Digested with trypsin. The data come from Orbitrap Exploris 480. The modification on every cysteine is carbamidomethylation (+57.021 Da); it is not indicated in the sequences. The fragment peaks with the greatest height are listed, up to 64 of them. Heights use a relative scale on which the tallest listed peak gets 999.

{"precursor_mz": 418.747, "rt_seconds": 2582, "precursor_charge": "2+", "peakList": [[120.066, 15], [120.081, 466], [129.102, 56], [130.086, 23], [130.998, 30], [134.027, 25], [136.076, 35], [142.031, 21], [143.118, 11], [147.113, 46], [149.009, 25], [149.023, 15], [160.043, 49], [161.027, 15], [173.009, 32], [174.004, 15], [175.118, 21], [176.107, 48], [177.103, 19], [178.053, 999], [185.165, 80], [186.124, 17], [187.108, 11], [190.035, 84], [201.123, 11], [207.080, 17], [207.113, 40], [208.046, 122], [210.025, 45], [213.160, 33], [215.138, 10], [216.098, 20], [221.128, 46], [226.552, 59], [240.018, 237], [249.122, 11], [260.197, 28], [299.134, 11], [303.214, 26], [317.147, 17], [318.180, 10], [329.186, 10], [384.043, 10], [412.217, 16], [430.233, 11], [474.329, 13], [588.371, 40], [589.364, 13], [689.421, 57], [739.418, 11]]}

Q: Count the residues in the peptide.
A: Residue count: 7.

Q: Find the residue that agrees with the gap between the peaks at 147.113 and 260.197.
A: The distance between the peaks is 113.084, which fits the residue mass of leucine or isoleucine (L/I), 113.084.

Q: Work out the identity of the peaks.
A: 147.113: y1, 260.197: y2, 474.329: y4, 588.371: y5, 689.421: y6, 249.122: b2, 129.102: y1-H2O, 130.086: y1-NH3, 221.128: a2, 299.134: internal TNT-H2O, 317.147: internal TNT, 120.081: immonium F

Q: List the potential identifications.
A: FTNTLLK (0.95)

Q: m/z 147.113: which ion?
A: The ion y1 gives the peak at m/z 147.113; it corresponds to the last residue (K), charge 1+.

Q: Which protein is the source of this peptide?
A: AAA family ATPase (CBS1_05155, A0ABX5QRX4), residues 559 to 565.

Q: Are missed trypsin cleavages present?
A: Zero missed sites.